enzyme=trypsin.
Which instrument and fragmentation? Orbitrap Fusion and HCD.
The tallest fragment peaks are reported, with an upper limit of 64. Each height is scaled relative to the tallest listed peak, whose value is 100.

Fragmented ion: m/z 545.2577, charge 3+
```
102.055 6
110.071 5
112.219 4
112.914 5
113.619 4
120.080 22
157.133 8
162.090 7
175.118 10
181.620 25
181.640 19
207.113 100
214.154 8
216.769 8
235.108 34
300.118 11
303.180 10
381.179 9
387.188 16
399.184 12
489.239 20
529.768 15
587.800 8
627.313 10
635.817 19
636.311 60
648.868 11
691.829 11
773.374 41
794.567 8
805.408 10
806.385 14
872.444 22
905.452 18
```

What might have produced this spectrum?
#1 SFEPDSVVHFGEQR (confidence 99%)

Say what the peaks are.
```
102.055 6 Imm-E
110.071 5 Imm-H
112.219 4 ?
112.914 5 ?
113.619 4 ?
120.080 22 Imm-F
157.133 8 ?
162.090 7 ?
175.118 10 y1
181.620 25 ?
181.640 19 ?
207.113 100 a2
214.154 8 ?
216.769 8 ?
235.108 34 b2
300.118 11 int(PDS)
303.180 10 y2
381.179 9 ?
387.188 16 y6^2
399.184 12 ?
489.239 20 y4
529.768 15 y9^2
587.800 8 ?
627.313 10 ?
635.817 19 y11^2
636.311 60 y5
648.868 11 ?
691.829 11 y12-17^2
773.374 41 y6
794.567 8 ?
805.408 10 ?
806.385 14 ?
872.444 22 y7
905.452 18 ?
```

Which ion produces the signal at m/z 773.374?
Peak at m/z 773.374, assigned y6: the last 6 residues (HFGEQR), charge 1+.

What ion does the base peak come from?
The peak at m/z 207.113 is the ion a2, which here means the first 2 residues (SF), charge 1+, minus CO.

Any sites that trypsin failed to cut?
The peptide contains none.

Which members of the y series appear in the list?
y1, y2, y4, y5, y6, y7, y9 and y11.